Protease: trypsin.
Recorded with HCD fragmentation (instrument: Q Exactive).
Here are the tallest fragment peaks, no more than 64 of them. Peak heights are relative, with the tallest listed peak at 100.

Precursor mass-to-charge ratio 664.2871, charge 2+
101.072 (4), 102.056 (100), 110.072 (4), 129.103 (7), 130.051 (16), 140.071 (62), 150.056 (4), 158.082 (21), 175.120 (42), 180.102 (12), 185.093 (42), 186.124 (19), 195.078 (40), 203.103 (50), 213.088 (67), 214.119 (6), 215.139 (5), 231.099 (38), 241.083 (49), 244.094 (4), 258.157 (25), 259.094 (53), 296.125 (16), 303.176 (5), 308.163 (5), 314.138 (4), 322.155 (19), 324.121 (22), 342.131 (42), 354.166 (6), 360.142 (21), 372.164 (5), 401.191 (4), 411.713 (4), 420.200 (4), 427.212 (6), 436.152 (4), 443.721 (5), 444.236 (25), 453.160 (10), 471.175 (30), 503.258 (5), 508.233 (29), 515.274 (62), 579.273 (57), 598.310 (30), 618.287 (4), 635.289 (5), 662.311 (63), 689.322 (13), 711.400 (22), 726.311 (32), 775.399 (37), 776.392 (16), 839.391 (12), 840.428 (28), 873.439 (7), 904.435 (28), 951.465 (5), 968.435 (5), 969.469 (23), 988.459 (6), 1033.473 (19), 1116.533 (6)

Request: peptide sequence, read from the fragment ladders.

The 2+ precursor ion, m/z 664.2871, has neutral mass 1326.560 Da.

The y series goes from the C-terminus, and its starting value is water plus a proton (19.018):
y1 175.120: +156.102 = R
y2 322.155: +147.035 = M(+15.99)
y3 508.233: +186.078 = W
y4 579.273: +71.040 = A
y5 726.311: +147.038 = M(+15.99)
y6 839.391: +113.080 = L/I
y7 968.435: +129.044 = E
Gap between the last y ion and the whole peptide (MH+): 359.13 = an open gap

b ladder as read from the N-terminus, with a proton (1.007) as the base:
b2 231.099: +230.092 = a gap that could be E + T, or M + V
b3 360.142: +129.043 = E

Partial sequence: [230.092]EELM[+15.9949]AWM[+15.9949]R. L is written for L/I.

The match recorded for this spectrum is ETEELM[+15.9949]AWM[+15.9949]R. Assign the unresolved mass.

The gap of 230.092 is ET, calculated 230.090.
Whole peptide: calculated 1326.558 Da, measured 1326.560.

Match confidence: confident, 99%
What each peak is: 175.120: y1, 322.155: y2, 508.233: y3, 579.273: y4, 726.311: y5, 839.391: y6, 420.200: y6++, 968.435: y7, 231.099: b2, 360.142: b3, 258.157: y2-CH4SO, 444.236: y3-CH4SO, 515.274: y4-CH4SO, 662.311: y5-CH4SO, 775.399: y6-CH4SO, 904.435: y7-CH4SO, 213.088: b2-H2O, 342.131: b3-H2O, 471.175: b4-H2O, 102.056: a1, 203.103: a2